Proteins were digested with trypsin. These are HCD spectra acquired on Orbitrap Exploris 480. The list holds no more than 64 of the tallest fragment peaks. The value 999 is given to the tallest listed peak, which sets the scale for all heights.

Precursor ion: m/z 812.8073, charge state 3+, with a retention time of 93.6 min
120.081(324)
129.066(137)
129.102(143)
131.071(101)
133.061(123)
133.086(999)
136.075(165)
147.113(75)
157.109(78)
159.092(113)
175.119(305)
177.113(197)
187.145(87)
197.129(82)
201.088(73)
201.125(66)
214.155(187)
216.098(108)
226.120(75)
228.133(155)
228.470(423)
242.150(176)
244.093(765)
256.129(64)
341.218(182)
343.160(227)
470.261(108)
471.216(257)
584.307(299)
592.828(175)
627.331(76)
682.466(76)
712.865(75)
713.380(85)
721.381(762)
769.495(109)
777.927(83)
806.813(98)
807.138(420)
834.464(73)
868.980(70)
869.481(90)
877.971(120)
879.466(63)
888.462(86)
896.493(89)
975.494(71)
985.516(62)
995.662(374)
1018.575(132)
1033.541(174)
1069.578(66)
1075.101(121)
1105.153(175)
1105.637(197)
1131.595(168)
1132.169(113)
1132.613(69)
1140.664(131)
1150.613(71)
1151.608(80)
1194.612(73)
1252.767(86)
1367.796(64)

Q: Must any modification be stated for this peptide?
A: No.

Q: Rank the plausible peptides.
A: RAPSIALGFRDAADLLSPLALLR
Match confidence: 0.99

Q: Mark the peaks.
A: [(721.381, "b_14(2+)"), (807.138, "precursor-NH3(3+)"), (995.662, "y_9"), (120.081, "imm. F"), (175.119, "y_1"), (584.307, "b_11-NH3(2+)"), (242.150, "internal-ALG"), (592.828, "b_11(2+)"), (1105.153, "y_21(2+)"), (1018.575, "b_20(2+)"), (1140.664, "y_22(2+)"), (1075.101, "b_21(2+)"), (877.971, "b_17(2+)"), (769.495, "y_7"), (806.813, "precursor-H2O(3+)"), (869.481, "b_17-NH3(2+)"), (896.493, "b_9-NH3"), (1252.767, "y_12"), (777.927, "b_15(2+)"), (157.109, "y_1-H2O"), (682.466, "y_6"), (712.865, "b_14-NH3(2+)"), (834.464, "b_16(2+)"), (868.980, "b_17-H2O(2+)"), (256.129, "internal-APS"), (1367.796, "y_13")]

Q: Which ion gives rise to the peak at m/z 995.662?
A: m/z 995.662 is assigned as y_9, that is, the last 9 residues (LLSPLALLR), charge 1+.

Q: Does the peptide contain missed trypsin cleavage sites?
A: Missed cleavage count: 2; located after R1 and R10.

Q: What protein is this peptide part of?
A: Major facilitator superfamily domain-containing protein 10 (MFSD10, Q14728), residues 231 to 253.